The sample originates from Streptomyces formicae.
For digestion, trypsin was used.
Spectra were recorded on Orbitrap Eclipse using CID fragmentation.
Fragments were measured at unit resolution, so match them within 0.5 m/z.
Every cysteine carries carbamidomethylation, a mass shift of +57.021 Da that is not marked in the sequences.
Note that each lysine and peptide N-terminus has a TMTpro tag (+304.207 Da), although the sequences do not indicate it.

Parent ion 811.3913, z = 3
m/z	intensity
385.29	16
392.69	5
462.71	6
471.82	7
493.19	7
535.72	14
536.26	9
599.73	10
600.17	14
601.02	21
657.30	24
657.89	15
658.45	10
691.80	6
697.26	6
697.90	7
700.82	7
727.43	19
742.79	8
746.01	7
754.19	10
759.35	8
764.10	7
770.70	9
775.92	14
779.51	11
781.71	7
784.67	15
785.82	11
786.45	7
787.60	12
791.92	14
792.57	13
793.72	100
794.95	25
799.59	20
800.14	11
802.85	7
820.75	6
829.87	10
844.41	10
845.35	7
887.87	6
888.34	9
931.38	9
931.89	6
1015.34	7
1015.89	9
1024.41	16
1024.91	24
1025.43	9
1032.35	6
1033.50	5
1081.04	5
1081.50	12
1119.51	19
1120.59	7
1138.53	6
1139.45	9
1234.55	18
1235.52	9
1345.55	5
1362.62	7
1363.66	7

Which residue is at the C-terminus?
Arginine, symbol R.

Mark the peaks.
385.29 (y3), 392.69 (b5 2+), 471.82 (b7 2+), 493.19 (b2), 535.72 (b8 2+), 600.17 (b9 2+), 657.30 (b10 2+), 691.80 (b11-H2O 2+), 700.82 (b11 2+), 727.43 (b4), 746.01 (y14 2+), 844.41 (y8), 888.34 (b15 2+), 931.89 (b16 2+), 1024.91 (b18 2+), 1081.50 (b19 2+), 1119.51 (y11), 1234.55 (y12), 1235.52 (y12 iso1), 1362.62 (y13), 1363.66 (y13 iso1)

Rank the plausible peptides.
STPHGSAQQDSTSGESADLPR
Conf.: near certain
Lower-ranked matches: none close

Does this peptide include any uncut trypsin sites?
None were missed.